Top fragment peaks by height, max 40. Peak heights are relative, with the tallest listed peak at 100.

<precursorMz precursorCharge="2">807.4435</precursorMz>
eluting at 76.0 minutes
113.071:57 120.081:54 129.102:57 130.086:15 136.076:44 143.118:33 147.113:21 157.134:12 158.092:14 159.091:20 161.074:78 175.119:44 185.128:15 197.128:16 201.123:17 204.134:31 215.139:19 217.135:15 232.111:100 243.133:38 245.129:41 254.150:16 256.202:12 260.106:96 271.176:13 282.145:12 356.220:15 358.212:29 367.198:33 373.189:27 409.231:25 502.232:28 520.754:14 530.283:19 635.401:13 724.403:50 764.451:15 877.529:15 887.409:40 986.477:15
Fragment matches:
y1+ +K 147.11
y2+ +G 204.13
y3+ +Y 367.20
y6+ +PFI 724.40
b2+ +[Carbamidomethyl]-MA 260.11
b3+ +L 373.19
b4+ +E 502.23
y1-H2O+ 129.10
y1-NH3+ 130.09
a1+ 161.07
a2+ 232.11
int AL-CO 157.13
int AL 185.13
int LE-CO 215.14
int PF-CO 217.14
int LE 243.13
int PF 245.13
int LEL 356.22
int PFI 358.21
imm(F) 120.08
imm(Y) 136.08
Candidates, best first:
1. [Carbamidomethyl]-MALELFKPFIYGK - more likely than not, 65%
2. M[Carbamidomethyl]ALELFKPFIYGK - less likely, 5%
Too few site-determining ions to place the modification firmly.
Precursor neutral mass: 1612.872 Da

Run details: Source organism: Escherichia coli. The peptides result from digestion with trypsin. The spectra come from Q Exactive, and fragmentation was by HCD.